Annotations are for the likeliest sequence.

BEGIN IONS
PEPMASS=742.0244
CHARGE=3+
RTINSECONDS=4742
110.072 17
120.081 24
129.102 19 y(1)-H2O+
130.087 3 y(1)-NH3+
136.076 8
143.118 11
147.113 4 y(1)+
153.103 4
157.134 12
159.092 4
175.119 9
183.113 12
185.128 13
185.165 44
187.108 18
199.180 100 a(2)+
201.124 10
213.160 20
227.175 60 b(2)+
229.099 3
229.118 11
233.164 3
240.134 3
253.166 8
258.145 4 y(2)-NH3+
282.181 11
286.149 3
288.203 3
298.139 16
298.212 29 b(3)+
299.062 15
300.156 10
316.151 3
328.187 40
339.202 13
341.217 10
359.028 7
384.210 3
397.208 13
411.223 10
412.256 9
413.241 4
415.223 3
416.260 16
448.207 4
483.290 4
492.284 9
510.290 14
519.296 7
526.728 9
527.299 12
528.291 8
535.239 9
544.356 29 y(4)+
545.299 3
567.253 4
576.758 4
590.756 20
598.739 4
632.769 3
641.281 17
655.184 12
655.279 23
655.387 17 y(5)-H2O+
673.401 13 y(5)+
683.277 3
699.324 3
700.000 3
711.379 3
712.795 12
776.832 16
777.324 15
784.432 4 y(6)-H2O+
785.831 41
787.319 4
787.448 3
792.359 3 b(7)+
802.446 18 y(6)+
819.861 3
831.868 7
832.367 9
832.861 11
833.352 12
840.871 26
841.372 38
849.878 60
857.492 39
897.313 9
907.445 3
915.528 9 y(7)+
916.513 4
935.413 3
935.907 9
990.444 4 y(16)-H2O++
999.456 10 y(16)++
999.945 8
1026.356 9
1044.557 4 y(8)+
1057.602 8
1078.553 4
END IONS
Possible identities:
* LLALDPMMEQEIEEIRQK with a calcium ion in place of two protons (+37.947 Da) (unlocalised) | 0.90

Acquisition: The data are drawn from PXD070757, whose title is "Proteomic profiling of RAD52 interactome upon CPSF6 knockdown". Species sampled: Homo sapiens. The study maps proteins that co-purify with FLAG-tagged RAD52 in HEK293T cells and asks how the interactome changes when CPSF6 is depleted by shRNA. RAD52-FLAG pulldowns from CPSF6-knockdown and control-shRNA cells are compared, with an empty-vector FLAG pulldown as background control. The sample: strain: HEK293T; material: cells; genotype: control shRNA; extract: anti-FLAG immunoprecipitation. The enzyme used for digestion was trypsin. Fragmentation: HCD; instrument: Q Exactive.